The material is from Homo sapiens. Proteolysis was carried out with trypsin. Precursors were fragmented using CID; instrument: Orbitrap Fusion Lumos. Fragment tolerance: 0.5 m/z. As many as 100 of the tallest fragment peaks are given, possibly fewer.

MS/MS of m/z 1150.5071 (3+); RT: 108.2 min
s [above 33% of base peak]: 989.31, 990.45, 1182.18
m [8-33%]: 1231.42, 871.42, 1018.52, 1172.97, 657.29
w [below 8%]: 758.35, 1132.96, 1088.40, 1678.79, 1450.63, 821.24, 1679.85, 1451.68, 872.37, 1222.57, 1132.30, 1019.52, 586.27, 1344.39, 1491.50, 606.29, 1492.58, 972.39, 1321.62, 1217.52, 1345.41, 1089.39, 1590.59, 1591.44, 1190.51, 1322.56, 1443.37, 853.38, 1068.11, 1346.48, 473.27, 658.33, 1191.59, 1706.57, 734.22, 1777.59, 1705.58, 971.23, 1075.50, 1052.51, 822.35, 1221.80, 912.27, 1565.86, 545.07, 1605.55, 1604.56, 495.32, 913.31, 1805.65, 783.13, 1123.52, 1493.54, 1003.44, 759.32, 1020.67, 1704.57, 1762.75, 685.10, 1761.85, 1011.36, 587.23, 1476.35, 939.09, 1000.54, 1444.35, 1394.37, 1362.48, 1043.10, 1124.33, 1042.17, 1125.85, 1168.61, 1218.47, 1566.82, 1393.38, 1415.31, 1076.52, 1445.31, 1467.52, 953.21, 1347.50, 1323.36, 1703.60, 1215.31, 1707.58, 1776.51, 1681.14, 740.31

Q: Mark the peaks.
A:
606.29	y_5+
734.22	y_6+
821.24	y_7+
989.31	y_9+
1088.40	y_10+
1217.52	y_11+
1590.59	y_14+
473.27	b_2+
586.27	b_3+
657.29	b_4+
758.35	b_5+
871.42	b_6+
1018.52	b_7+
1075.50	b_8+
1190.51	b_9+
1321.62	b_10+
1450.63	b_11+
1678.79	b_13+
1052.51	b_16++
1231.42	b_19++
972.39	y_9-NH3+
853.38	b_6-H2O+
1068.11	b_17-H3PO4++
1132.96	b_18-H3PO4++
1182.18	b_19-H3PO4++
1172.97	b_18-H2O++ or b_18-NH3++
587.23	b_3+ isotope
658.33	b_4+ isotope
759.32	b_5+ isotope
822.35	y_7+ isotope
872.37	b_6+ isotope
990.45	y_9+ isotope
1019.52	b_7+ isotope
1076.52	b_8+ isotope
1089.39	y_10+ isotope
1191.59	b_9+ isotope
1218.47	y_11+ isotope
1322.56	b_10+ isotope
1451.68	b_11+ isotope
1591.44	y_14+ isotope
1679.85	b_13+ isotope

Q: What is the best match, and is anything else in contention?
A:
- (+229.16)-ENLATLFGDMEDLT(+79.97)DEEEVPASQSTENR (high, 99%)

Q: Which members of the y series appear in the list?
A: y5, y6, y7, y9, y10, y11 and y14.

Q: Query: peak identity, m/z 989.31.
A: m/z 989.31 is identified as y_9+, representing the last 9 residues (PASQSTENR), charge 1+.

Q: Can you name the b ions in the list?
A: b2, b3, b4, b5, b6, b7, b8, b9, b10, b11, b13, b16 and b19.